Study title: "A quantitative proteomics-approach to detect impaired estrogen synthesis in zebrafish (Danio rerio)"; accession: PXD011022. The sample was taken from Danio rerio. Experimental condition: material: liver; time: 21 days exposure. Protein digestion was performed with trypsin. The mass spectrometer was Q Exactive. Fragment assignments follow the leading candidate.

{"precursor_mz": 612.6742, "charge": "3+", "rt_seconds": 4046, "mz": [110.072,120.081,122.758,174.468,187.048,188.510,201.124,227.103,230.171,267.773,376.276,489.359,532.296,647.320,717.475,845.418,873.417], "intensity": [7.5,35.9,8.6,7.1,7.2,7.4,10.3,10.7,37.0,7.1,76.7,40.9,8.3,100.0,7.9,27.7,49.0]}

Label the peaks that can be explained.
120.081 -> immonium F, 227.103 -> int. PE, 230.171 -> whole tag, 376.276 -> y1, 489.359 -> y2, 532.296 -> b3, 647.320 -> b4, 717.475 -> y4, 845.418 -> a6, 873.417 -> b6

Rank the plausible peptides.
[TMT6plex]-STNDPEVFDIIK[TMT6plex]
Probability: 99%

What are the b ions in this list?
b3, b4 and b6.

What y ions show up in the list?
y1, y2 and y4.

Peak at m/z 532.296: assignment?
m/z 532.296 is assigned as b3, that is, the first 3 residues (STN), charge 1+.

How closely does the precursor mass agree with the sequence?
Calc. m/z 612.6767, error -4.1 ppm.